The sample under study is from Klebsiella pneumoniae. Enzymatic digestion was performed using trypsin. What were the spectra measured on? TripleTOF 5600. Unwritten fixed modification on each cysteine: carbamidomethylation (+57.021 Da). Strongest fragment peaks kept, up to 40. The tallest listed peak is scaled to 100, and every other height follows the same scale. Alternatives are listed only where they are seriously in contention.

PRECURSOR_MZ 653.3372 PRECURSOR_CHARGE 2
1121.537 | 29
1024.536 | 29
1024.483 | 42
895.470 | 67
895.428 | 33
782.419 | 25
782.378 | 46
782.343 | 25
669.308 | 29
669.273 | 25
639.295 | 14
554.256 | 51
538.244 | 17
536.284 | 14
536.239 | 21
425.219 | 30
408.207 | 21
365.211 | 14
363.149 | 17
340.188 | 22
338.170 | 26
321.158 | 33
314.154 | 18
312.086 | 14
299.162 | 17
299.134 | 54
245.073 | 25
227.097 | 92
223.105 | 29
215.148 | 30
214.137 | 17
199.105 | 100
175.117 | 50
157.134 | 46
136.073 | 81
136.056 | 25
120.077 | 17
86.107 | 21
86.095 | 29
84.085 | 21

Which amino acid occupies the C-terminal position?
R = arginine.

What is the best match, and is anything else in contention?
ALPELLDESYR (prob. 99%)

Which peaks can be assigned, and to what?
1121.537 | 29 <y9+>
1024.536 | 29 <?>
1024.483 | 42 <y8+>
895.470 | 67 <?>
895.428 | 33 <y7+>
782.419 | 25 <?>
782.378 | 46 <y6+>
782.343 | 25 <?>
669.308 | 29 <?>
669.273 | 25 <y5+>
639.295 | 14 <?>
554.256 | 51 <y4+>
538.244 | 17 <?>
536.284 | 14 <?>
536.239 | 21 <y4-H2O+>
425.219 | 30 <y3+>
408.207 | 21 <?>
365.211 | 14 <?>
363.149 | 17 <?>
340.188 | 22 <?>
338.170 | 26 <?>
321.158 | 33 <y2-NH3+>
314.154 | 18 <?>
312.086 | 14 <?>
299.162 | 17 <?>
299.134 | 54 <?>
245.073 | 25 <?>
227.097 | 92 <?>
223.105 | 29 <?>
215.148 | 30 <?>
214.137 | 17 <?>
199.105 | 100 <?>
175.117 | 50 <y1+>
157.134 | 46 <a2+>
136.073 | 81 <imm(Y)>
136.056 | 25 <?>
120.077 | 17 <?>
86.107 | 21 <?>
86.095 | 29 <imm(L/I)>
84.085 | 21 <?>

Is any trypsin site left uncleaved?
No missed sites.

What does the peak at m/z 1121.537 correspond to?
The peak at m/z 1121.537 is the ion y9+, which here means the last 9 residues (PELLDESYR), charge 1+.